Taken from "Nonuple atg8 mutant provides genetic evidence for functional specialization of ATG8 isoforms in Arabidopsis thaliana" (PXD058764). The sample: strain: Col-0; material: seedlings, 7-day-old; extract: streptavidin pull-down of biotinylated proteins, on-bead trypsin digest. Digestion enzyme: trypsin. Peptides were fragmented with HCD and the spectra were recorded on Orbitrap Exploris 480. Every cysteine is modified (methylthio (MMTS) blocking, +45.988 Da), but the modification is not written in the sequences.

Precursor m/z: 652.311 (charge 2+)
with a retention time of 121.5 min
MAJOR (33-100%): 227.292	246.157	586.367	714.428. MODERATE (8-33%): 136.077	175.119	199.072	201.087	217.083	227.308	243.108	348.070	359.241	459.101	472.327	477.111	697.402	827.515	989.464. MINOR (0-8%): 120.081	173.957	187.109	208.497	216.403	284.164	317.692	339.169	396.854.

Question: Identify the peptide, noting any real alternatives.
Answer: {"(pyro)-QCSEIQNLLAR": "high"}

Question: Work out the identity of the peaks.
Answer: 714.428: y6 | 246.157: y2 | 586.367: y5 | 217.083: internal SE | 459.101: b4-H2O | 199.072: internal SE-H2O | 827.515: y7 | 477.111: b4 | 359.241: y3 | 472.327: y4 | 348.070: b3 | 175.119: y1 | 697.402: y6-NH3 | 243.108: internal QN

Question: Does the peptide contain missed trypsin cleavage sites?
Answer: Missed sites: 0.

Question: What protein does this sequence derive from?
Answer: Golgin candidate 6 (GC6, B0F9L4), residues 726 to 736; the same sequence is also encoded elsewhere (other genes: 2).

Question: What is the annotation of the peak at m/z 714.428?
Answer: The peak at m/z 714.428 is the ion y6, which here means the last 6 residues (QNLLAR), charge 1+.

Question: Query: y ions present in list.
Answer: y1, y2, y3, y4, y5, y6 and y7.